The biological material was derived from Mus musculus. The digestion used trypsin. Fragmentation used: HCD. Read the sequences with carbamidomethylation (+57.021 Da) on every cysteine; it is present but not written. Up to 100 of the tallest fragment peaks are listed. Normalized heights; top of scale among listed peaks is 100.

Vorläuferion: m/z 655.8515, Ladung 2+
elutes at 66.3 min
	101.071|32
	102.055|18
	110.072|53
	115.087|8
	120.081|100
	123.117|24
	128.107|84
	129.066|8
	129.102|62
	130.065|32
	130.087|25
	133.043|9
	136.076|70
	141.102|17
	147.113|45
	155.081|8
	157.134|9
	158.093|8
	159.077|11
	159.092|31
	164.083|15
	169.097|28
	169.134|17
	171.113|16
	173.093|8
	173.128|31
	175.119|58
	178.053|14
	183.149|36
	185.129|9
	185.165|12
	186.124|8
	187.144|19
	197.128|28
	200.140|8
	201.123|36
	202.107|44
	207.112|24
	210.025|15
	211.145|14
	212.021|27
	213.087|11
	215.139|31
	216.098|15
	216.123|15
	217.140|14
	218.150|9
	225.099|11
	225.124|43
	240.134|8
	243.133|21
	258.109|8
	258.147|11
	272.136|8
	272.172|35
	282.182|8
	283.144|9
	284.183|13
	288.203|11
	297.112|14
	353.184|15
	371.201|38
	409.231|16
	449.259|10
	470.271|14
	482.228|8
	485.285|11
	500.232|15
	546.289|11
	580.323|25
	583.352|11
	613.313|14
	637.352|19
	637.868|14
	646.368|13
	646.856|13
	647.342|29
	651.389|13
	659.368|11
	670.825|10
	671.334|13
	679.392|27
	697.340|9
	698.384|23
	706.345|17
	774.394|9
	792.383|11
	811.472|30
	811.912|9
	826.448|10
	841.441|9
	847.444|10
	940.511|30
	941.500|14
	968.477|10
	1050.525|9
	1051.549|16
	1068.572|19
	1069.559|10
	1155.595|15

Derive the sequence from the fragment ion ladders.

For precursor m/z 655.8515 and charge 2+: neutral mass 1309.688 Da.

Reading from the C-terminal end, the y series starts at water plus a proton (19.018):
y1 147.113: +128.095 = K
y3 371.201: +224.088 = tentatively H + S, order unknown
y4 470.271: +99.070 = V
y5 583.352: +113.081 = L/I
y6 698.384: +115.032 = D
y7 811.472: +113.088 = L/I
y9 1068.572: +257.100 = tentatively A + W, or C(+57.02) + P, or E + Q, order unknown
y10 1155.595: +87.023 = S
Difference between MH+ and the last y ion: 155.10 = L/I with the terminal +42.01

With a proton (1.007) as the starting point, the b ladder from the N-terminus reads:
b2 243.133: +242.126 = tentatively E + L/I, or K + N, order unknown
b4 500.232: +257.099 = tentatively A + W, or C(+57.02) + P, or E + Q, order unknown
b5 613.313: +113.081 = L/I
b7 841.441: +228.128 = tentatively D + L/I, or E + V, order unknown
b8 940.511: +99.070 = V
From the final b ion to the whole peptide (MH+ minus water): 352.17 = a stretch that the mass alone does not identify

These singly charged ions give only part of the sequence: (+42.01)-LS(257.099 Da)LDLV(224.088 Da)K. L = Leu or Ile.

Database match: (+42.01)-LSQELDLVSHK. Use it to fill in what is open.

- QE: calculated 257.101, observed 257.099
- SH: calculated 224.091, observed 224.088
Whole peptide: calculated 1309.688 Da, measured 1309.688.

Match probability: 85%
Fragment matches:
- Q immonium, 101.07
- E immonium, 102.06
- H immonium, 110.07
- a1, 128.11
- y1-H2O, 129.10
- y1-NH3, 130.09
- y1, 147.11
- a2, 215.14
- b2-H2O, 225.12
- b2, 243.13
- b3-H2O, 353.18
- y3, 371.20
- y4, 470.27
- b4-H2O, 482.23
- b4, 500.23
- y5, 583.35
- b5, 613.31
- prec-H2O²⁺, 646.86
- prec-NH3²⁺, 647.34
- y6, 698.38
- y7, 811.47
- b7, 841.44
- b8, 940.51
- y9-NH3, 1051.55
- y9, 1068.57
- y10, 1155.60